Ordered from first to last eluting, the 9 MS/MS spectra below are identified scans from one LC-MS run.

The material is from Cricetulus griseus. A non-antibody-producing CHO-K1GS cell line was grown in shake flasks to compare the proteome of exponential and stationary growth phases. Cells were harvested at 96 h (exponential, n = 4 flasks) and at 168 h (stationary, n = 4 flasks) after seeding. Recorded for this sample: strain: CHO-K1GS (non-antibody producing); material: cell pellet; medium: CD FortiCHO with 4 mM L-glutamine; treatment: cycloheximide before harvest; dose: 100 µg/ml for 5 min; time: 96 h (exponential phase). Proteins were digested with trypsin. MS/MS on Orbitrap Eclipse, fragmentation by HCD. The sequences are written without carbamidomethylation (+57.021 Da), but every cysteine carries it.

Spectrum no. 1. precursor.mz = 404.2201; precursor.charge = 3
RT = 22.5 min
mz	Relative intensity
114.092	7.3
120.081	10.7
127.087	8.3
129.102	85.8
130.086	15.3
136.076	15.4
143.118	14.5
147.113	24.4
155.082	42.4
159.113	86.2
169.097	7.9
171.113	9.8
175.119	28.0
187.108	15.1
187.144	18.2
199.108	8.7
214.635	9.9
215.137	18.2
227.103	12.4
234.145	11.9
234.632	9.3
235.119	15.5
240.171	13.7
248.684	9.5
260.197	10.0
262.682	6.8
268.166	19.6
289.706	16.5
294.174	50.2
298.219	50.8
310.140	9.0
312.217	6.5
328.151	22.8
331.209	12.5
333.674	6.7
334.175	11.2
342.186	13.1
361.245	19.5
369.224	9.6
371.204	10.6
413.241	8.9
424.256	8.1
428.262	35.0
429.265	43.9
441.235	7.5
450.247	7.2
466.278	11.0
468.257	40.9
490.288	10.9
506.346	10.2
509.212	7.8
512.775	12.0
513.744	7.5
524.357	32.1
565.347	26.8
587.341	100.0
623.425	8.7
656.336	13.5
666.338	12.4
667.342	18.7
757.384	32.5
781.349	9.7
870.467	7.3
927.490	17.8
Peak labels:
a2	159.113
y1-H2O	129.102
y4	468.257
y7	757.384
y1	147.113
internal PGI	268.166
y9	927.490
y1-NH3	130.086
b2	187.108
y6	656.336
y10 3+	342.186
y10 2+	512.775
y2	234.145
y3	371.204
y4 2+	234.632
b2-H2O	169.097
y8	870.467
y4-H2O	450.247
Best hit: SVPGITSTPHSK
How sure: 99%
Mods: none
Calculated mass: 1209.6354 Da
Share of listed intensity explained: 34%
Probably co-isolated: KKVPAVPETLK/3 at m/z 403.92, with y2 260.197, y3 361.245, y4 490.288, b5 524.357, y5 587.341, b6 623.425

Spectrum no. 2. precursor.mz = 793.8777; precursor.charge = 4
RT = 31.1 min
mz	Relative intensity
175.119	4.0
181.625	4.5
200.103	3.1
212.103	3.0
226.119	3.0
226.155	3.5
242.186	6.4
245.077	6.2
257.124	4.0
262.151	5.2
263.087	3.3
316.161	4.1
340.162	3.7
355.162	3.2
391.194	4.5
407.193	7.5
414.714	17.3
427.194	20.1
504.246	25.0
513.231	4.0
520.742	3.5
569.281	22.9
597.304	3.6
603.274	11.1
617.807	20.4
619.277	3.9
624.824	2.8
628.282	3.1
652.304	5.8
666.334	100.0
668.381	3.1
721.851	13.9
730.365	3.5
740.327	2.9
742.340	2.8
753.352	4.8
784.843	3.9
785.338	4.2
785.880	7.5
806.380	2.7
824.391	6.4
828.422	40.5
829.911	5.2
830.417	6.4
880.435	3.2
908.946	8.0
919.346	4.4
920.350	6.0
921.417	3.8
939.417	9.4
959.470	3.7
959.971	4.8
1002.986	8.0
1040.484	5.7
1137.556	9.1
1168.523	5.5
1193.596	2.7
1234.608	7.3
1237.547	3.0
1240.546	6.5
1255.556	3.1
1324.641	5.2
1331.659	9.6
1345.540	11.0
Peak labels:
y12 2+	666.334
y7	828.422
internal PPPPD	504.246
y10 2+	569.281
y11 2+	617.807
b4	427.194
y7 2+	414.714
y13-NH3 2+	721.851
y5	603.274
y12	1331.659
b9	939.417
y10	1137.556
y17 2+	908.946
y19 2+	1002.986
internal PPPD	407.193
y14-NH3 2+	785.880
y11	1234.608
b8	824.391
y15 2+ M+1	830.417
internal DE	245.077
b6	652.304
b11	1168.523
y15 2+	829.911
y2	262.151
y18 2+ M+1	959.971
b7	753.352
y3	391.194
internal QQ	257.124
internal PQTAD	513.231
y1	175.119
y18 2+	959.470
internal PNQ	340.162
y13 2+	730.365
internal PK	226.155
y16 2+	880.435
internal AQ	200.103
b12	1255.556
internal QP	226.119
internal PN	212.103
b12-H2O	1237.547
b8-H2O	806.380
Best hit: SPNQPQTADTQSTGTAQQPPPPDPKPDESR
How sure: 98%
Mods: none
Calculated mass: 3171.4705 Da
Share of listed intensity explained: 81%

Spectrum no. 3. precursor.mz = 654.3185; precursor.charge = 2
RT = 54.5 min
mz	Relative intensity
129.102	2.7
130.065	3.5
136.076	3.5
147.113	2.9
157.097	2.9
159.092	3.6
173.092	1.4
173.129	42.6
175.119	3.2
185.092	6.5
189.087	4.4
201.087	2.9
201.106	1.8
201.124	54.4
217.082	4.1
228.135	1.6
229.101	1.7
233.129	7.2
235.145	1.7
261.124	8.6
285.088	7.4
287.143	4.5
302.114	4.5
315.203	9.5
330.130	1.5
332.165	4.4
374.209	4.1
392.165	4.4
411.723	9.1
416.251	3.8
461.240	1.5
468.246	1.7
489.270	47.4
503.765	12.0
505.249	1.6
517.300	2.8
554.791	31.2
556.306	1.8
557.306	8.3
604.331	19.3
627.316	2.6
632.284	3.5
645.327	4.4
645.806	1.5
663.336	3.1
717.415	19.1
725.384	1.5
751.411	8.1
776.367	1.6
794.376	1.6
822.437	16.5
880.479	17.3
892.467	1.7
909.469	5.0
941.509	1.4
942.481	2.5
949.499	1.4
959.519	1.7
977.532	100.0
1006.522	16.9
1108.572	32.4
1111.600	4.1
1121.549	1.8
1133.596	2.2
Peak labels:
y10	1006.522
y8	822.437
y10 2+	503.765
y8 2+	411.723
y9	909.469
b2	302.114
W immonium	159.092
Y immonium	136.076
y1	147.113
y1-H2O	129.102
y11	1121.549
y4	468.246
p-NH3 2+	645.806
y7	725.384
Best hit: WDPSPSAVTGYK
How sure: 90%
Mods: none
Calculated mass: 1306.6194 Da
Share of listed intensity explained: 14%
Probably co-isolated: TVMPYISTTPAK/2 at m/z 654.85, with b2 201.124, y3 315.203, b3 332.165, y4 416.251, y5 517.300, y6 604.331, y7 717.415, y8 880.479, y9 977.532, y10 1108.572

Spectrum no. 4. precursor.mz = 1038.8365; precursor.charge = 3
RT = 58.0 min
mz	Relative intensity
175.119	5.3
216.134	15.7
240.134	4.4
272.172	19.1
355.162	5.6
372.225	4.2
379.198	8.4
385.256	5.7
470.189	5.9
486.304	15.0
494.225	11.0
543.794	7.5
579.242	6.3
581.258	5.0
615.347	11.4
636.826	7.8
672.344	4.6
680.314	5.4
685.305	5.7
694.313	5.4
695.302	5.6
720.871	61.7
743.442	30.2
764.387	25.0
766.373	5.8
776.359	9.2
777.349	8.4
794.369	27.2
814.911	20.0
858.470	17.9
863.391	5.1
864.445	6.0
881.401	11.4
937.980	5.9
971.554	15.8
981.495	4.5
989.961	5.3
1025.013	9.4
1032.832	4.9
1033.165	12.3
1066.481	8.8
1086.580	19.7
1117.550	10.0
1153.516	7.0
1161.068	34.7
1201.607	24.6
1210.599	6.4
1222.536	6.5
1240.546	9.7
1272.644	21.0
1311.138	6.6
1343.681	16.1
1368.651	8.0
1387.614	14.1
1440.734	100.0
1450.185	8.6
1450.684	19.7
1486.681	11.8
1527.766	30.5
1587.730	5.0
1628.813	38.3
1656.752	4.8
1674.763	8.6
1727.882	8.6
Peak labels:
y13	1440.734
y13 2+	720.871
y15	1628.813
y22 2+	1161.068
y14	1527.766
y6	743.442
b7	794.369
y14 2+	764.387
y10	1201.607
y11	1272.644
y15 2+	814.911
y9	1086.580
y27 2+ M+1	1450.684
y2	272.172
y7	858.470
y12	1343.681
y8	971.554
b2	216.134
y4	486.304
b13	1387.614
p-NH3 3+	1033.165
b14	1486.681
b8	881.401
y5	615.347
b4	494.225
y21 2+	1117.550
b12	1240.546
y19 2+	1025.013
b7-H2O	776.359
b10	1066.481
y27 2+	1450.185
y16	1727.882
b16	1674.763
b7-NH3	777.349
b3	379.198
y26 2+	1368.651
y11 2+	636.826
y9 2+	543.794
b11	1153.516
y25 2+	1311.138
b12-H2O	1222.536
y23 2+	1210.599
y16 2+	864.445
internal PAADD	470.189
y17 2+	937.980
a7	766.373
y3	385.256
b13-H2O 2+	685.305
b6	695.302
internal PAAD	355.162
b13 2+	694.313
y1	175.119
b8-H2O	863.391
b15	1587.730
b5	581.258
p-H2O 3+	1032.832
b16-H2O	1656.752
y12 2+	672.344
y18 2+	981.495
internal PAA	240.134
y6 2+	372.225
Best hit: SKYDSNVSGQSSFVTSPAADDIDKETLPR
How sure: 99%
Mods: none
Calculated mass: 3113.4789 Da
Share of listed intensity explained: 98%
Protein's organism: Cricetulus griseus

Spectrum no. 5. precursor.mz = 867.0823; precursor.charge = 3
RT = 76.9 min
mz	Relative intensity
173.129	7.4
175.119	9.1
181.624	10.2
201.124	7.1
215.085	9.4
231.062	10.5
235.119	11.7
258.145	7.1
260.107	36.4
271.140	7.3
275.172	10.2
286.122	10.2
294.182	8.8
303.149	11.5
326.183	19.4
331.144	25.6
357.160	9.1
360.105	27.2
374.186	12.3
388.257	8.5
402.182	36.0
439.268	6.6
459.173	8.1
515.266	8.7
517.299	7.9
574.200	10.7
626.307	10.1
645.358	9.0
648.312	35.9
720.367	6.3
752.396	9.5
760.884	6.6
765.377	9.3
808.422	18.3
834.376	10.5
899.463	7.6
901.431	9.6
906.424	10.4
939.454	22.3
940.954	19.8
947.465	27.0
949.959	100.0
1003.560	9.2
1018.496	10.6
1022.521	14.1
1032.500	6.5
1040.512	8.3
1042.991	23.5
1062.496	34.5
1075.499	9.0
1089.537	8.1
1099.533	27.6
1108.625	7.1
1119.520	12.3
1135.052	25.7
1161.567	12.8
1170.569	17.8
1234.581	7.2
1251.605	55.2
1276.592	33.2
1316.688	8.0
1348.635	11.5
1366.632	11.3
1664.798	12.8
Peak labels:
y16 2+	949.959
y10	1251.605
b3	260.107
b5	402.182
internal PHGQLD	648.312
y19 2+	1099.533
y20 2+	1135.052
b4	331.144
y18 2+	1042.991
y7	939.454
y16-H2O 2+	940.954
y6	808.422
y21 2+	1170.569
y21-H2O 2+	1161.567
y14	1664.798
a5	374.186
internal PH	235.119
b14	1348.635
a4	303.149
y11	1366.632
y2	275.172
y10 2+	626.307
y15 2+	901.431
y5	645.358
b6	515.266
y3	388.257
y8	1040.512
y4	517.299
y10-NH3	1234.581
y2-NH3	258.145
Best hit: AGMAAIADPHGQLDPNTMYQELQK
How sure: 99%
Mods: none
Calculated mass: 2598.2207 Da
Share of listed intensity explained: 61%

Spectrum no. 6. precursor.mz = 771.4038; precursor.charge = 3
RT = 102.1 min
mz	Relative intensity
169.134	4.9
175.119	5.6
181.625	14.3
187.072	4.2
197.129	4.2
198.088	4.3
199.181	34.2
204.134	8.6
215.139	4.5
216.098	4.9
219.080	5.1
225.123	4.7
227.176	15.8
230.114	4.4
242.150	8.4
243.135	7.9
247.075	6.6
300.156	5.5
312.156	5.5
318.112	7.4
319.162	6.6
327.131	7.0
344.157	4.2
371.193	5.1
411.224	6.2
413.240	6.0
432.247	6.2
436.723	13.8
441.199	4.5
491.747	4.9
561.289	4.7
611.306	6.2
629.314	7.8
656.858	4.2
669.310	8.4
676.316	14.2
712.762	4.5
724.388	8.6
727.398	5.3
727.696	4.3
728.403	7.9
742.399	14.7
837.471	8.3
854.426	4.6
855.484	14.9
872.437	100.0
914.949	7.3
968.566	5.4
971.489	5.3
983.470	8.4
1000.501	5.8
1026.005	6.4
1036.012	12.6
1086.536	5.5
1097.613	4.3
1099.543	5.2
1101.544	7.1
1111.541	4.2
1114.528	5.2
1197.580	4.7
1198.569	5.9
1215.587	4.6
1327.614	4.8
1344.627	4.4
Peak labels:
y8	872.437
a2	199.181
b2	227.176
b8	855.484
b7	742.399
y6	676.316
y8 2+	436.723
b7-H2O	724.388
y2	204.134
y9-NH3	983.470
internal PVDELD	669.310
b8-H2O	837.471
internal EL	243.135
y10	1101.544
y3	319.162
y4	432.247
b4	413.240
y11-NH3	1198.569
y9	1000.501
internal IGE	300.156
internal PVD	312.156
b9	968.566
internal PV-CO	169.134
y9-H2O 2+	491.747
internal NT	216.098
y12-NH3	1327.614
y11-H2O	1197.580
y5	561.289
internal EL-H2O	225.123
y11	1215.587
y8-H2O	854.426
internal PVDE	441.199
internal TI	215.139
internal TQ	230.114
y12	1344.627
internal NT-H2O	198.088
b10	1097.613
internal NTQ	344.157
internal PV	197.129
internal GE	187.072
Best hit: LIGELDTIIENTQPVDELDGK
How sure: 99%
Mods: none
Calculated mass: 2311.1795 Da
Share of listed intensity explained: 71%

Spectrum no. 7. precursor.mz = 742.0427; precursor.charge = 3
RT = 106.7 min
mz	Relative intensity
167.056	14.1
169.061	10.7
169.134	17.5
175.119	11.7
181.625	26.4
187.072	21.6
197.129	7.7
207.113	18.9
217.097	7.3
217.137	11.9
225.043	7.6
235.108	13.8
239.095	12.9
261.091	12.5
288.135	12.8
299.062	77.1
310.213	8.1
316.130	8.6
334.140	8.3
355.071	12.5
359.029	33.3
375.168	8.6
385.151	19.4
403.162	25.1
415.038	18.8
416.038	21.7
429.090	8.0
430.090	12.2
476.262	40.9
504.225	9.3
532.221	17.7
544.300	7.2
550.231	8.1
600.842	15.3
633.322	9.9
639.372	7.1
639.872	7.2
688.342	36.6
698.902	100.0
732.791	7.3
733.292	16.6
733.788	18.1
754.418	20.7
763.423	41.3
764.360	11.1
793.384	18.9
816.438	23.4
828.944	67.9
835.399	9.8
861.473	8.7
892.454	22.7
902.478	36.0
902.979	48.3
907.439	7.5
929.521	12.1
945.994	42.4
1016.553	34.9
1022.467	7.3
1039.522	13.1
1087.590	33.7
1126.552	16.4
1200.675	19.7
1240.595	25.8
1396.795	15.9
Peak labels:
y13 2+	698.902
y15 2+	828.944
y16 2+ M+1	902.979
y17 2+	945.994
y14 2+	763.423
y4	476.262
y6	688.342
y16 2+	902.478
y9	1016.553
y10	1087.590
b4-H2O	403.162
y7	816.438
b2	187.072
y14-H2O 2+	754.418
y11	1200.675
internal FS-CO	207.113
internal PV-CO	169.134
y13	1396.795
y11 2+	600.842
internal FS	235.108
y19-NH3 2+	1039.522
internal ME	261.091
y8	929.521
y1	175.119
b2-H2O	169.061
b3-H2O	316.130
b3	334.140
internal PVL	310.213
b5-H2O	550.231
internal PV	197.129
internal FS-H2O	217.097
y10 2+	544.300
Best hit: EGFSFMEPVLASIKPDFGPR
How sure: 99%
Mods: none
Calculated mass: 2223.1034 Da
Share of listed intensity explained: 60%

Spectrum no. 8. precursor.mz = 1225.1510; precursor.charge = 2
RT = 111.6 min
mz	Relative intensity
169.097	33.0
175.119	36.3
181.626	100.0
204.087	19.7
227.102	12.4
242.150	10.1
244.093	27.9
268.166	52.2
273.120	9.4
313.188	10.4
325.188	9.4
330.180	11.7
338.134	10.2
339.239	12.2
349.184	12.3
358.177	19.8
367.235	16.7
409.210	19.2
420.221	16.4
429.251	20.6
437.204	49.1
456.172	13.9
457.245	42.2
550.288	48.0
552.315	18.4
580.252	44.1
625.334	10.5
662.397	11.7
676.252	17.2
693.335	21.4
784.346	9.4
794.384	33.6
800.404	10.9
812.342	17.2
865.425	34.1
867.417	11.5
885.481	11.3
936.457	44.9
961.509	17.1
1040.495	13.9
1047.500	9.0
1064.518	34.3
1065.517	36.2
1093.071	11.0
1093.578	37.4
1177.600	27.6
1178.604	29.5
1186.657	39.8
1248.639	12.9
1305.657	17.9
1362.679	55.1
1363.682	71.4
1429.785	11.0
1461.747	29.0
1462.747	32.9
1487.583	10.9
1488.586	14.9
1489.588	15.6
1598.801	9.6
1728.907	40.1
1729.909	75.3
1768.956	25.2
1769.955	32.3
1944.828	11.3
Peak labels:
b4	437.204
b5	550.288
y10	1186.657
y1	175.119
y16 M+1	1769.955
y16	1768.956
a4	409.210
y8	961.509
y5	662.397
y13	1429.785
b3	338.134
Best hit: [-17.0265]-QPEVLMPELGSVPKPSDFQVLR
How sure: 90%
Mods: cyclisation to pyroglutamate on the N-terminus
Calculated mass: 2448.2723 Da
Share of listed intensity explained: 18%
Probably co-isolated: GSQWGCPDNELENPPYVPAVVGGALQAATICASSR/3 at m/z 1224.58, with b3 273.120, y3 349.184, y4 420.221, y5 580.252, b6 676.252, y6 693.335, y7 794.384, y9 936.457, y10 1064.518, y11 1177.600, y12 1248.639, y13 1305.657, y14 1362.679, y15 1461.747, b13 1487.583, y18 1728.907

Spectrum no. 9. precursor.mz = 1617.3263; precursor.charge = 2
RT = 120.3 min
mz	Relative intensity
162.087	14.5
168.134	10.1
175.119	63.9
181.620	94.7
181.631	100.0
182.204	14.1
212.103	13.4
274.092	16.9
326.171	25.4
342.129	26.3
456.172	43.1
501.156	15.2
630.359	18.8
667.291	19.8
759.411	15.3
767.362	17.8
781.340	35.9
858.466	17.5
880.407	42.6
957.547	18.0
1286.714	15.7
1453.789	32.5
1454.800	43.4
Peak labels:
y1	175.119
y14 M+1	1454.800
b4	456.172
b8	880.407
b7	781.340
y14	1453.789
internal PED	342.129
internal PVE	326.171
internal PEDPVE	667.291
y6	630.359
y9	957.547
y8	858.466
y7	759.411
b2	212.103
Best hit: NPEDPVEVPGGFLSDLNPASLQVVEGALVDR
How sure: 90%
Mods: none
Calculated mass: 3232.6252 Da
Share of listed intensity explained: 58%